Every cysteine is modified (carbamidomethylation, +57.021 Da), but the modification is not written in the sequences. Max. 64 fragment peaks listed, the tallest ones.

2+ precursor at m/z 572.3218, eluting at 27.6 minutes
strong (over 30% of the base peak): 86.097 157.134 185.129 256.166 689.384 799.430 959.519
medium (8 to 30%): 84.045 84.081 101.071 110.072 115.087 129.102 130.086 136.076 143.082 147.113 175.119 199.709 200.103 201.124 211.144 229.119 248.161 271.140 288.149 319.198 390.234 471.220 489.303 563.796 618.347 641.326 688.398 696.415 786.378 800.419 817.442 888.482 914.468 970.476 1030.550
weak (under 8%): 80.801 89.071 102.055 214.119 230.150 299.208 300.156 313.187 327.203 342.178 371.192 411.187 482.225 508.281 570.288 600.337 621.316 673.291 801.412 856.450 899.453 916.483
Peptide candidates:
1) LAAAQAQ[Deamidated]VAATK 0.99
Elemental formula: C49H86N14O17
Error: -0.4 ppm
Share of listed intensity explained: 76%
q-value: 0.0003
Stretches of unproven order: none
Matched peaks: 84.045 -> imm. Q-NH3; 84.081 -> imm. K-NH3; 86.097 -> imm. L/I; 101.071 -> imm. Q; 115.087 -> internal-AA-CO; 129.102 -> y1-H2O; 130.086 -> y1-NH3; 143.082 -> internal-AA; 147.113 -> y1; 157.134 -> a2; 185.129 -> b2; 200.103 -> internal-AQ; 201.124 -> internal-Q[Deamidated]V-CO; 214.119 -> internal-AAA; 229.119 -> internal-Q[Deamidated]V; 230.150 -> y2-H2O; 248.161 -> y2; 256.166 -> b3; 271.140 -> internal-AAQ; 299.208 -> a4; 300.156 -> internal-AQ[Deamidated]V; 319.198 -> y3; 327.203 -> b4; 342.178 -> internal-AAAQ; 371.192 -> internal-AQ[Deamidated]VA; 390.234 -> y4; 489.303 -> y5; 600.337 -> y6-H2O; 618.347 -> y6; 689.384 -> y7; 799.430 -> y8-H2O; 800.419 -> y8-NH3; 817.442 -> y8; 888.482 -> y9; 959.519 -> y10; 1030.550 -> y11

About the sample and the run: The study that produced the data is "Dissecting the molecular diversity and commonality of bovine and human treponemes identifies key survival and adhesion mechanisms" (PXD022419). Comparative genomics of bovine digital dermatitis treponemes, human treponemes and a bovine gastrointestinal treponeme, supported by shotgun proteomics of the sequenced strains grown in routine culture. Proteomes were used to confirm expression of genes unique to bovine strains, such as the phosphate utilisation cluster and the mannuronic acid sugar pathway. Conditions of this sample: organism: Treponema phagedenis; material: cell pellet. For digestion, trypsin was used. Source instrument: Q Exactive.